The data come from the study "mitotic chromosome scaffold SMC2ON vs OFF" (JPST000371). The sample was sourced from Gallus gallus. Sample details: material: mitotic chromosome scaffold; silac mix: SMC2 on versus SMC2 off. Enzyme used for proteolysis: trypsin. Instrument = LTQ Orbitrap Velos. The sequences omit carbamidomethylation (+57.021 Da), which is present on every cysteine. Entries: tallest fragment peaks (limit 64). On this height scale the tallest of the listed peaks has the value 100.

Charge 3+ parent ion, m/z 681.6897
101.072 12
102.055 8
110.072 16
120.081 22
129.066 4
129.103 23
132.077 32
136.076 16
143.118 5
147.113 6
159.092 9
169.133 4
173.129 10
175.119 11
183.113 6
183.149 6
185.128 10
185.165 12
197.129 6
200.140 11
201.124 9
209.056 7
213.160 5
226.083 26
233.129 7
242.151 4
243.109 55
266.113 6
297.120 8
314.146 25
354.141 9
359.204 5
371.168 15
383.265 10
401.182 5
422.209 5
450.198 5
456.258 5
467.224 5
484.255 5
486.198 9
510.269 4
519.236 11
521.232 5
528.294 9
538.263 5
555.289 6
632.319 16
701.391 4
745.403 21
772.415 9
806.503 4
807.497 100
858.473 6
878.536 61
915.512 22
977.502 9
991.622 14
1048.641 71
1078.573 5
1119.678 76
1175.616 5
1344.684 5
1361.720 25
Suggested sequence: no confident match
Precursor neutral mass: 2042.047 Da